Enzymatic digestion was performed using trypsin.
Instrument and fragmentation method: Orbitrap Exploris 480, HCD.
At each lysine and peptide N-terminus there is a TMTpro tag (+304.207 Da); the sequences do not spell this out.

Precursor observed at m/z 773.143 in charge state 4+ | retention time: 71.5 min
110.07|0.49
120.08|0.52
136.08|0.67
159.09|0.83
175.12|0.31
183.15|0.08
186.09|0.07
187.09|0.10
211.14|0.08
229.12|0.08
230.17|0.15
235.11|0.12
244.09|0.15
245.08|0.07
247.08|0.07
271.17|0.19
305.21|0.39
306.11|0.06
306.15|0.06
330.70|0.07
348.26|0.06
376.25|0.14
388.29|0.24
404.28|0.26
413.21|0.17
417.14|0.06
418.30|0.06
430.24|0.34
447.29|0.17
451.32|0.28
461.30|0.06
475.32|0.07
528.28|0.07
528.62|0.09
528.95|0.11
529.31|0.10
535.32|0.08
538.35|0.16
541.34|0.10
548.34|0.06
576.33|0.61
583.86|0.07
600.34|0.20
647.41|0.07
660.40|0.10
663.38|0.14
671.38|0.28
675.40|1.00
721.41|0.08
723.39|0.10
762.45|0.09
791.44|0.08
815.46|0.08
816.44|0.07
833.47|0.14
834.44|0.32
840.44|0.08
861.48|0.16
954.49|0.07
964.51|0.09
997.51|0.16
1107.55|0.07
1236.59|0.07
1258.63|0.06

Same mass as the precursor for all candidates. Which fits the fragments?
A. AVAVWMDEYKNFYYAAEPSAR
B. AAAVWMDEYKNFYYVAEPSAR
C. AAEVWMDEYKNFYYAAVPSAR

Result: C, AAEVWMDEYKNFYYAAVPSAR. Per candidate, the matched b and y ions number 4 for A, 4 for B and 15 for C.

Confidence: very strong, 99%
Labelled peaks:
* 120.08 = imm. F
* 136.08 = imm. Y
* 159.09 = imm. W
* 175.12 = y1
* 229.12 = internal-EV
* 235.11 = internal-YA
* 245.08 = internal-DE
* 247.08 = internal-MD
* 305.21 = intact tag
* 306.15 = internal-YAA
* 348.26 = a1
* 376.25 = b1
* 413.21 = y4-NH3
* 430.24 = y4
* 447.29 = b2
* 529.31 = y5
* 548.34 = a3
* 576.33 = b3
* 600.34 = y6
* 647.41 = a4
* 671.38 = y7
* 675.40 = b4
* 816.44 = y8-H2O
* 834.44 = y8
* 840.44 = internal-DEYK
* 861.48 = b5
* 997.51 = y9
* 1107.55 = b7
* 1236.59 = b8
* 1258.63 = y11